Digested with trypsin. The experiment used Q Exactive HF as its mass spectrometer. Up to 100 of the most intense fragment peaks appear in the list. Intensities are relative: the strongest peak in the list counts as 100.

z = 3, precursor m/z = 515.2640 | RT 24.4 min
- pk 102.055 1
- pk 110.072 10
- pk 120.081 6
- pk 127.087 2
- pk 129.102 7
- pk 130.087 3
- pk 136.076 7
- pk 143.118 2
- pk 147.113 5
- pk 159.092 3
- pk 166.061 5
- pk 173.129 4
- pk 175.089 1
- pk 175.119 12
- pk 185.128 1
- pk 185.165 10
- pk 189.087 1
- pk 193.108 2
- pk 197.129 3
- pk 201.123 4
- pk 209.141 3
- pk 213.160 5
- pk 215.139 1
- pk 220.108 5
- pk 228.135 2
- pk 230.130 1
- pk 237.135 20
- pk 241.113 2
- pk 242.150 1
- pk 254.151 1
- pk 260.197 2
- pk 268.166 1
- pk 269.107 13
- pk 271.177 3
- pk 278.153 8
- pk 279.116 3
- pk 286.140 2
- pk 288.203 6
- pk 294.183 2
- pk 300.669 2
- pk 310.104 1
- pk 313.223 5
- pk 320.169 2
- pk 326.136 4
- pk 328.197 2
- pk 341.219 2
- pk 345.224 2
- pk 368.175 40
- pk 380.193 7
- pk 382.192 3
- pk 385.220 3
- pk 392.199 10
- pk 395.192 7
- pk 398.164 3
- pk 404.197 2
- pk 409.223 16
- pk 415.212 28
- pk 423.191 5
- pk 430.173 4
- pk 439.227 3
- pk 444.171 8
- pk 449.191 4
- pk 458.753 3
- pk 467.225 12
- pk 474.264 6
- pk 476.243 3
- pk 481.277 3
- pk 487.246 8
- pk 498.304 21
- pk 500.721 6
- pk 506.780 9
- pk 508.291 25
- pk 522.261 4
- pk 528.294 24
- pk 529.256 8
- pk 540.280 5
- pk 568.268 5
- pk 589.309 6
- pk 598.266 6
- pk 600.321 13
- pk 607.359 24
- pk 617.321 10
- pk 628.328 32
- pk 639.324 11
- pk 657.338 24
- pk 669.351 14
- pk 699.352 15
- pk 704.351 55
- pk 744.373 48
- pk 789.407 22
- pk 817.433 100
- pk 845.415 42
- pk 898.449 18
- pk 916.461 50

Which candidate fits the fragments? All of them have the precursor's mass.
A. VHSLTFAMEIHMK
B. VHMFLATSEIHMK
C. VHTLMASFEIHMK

Choice B, VHMFLATSEIHMK. Match counts for b and y ions: 7 for A, 11 for B and 7 for C.

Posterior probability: 0.99
Interpreted peaks:
- 102.055: E immonium
- 110.072: H immonium
- 120.081: F immonium
- 129.102: y1-18
- 130.087: y1-17
- 147.113: y1
- 185.128: internal LA
- 189.087: internal TS
- 209.141: a2
- 237.135: b2
- 241.113: internal HM-28
- 269.107: internal HM
- 278.153: y2
- 279.116: internal MF
- 320.169: y5-18^2
- 368.175: b3
- 380.193: internal EIH
- 382.192: internal IHM
- 392.199: internal MFL
- 415.212: y3
- 467.225: internal SEIH
- 528.294: y4
- 529.256: internal HMFL
- 628.328: b5
- 639.324: y5-18
- 657.338: y5
- 744.373: y6
- 845.415: y7
- 898.449: y8-18
- 916.461: y8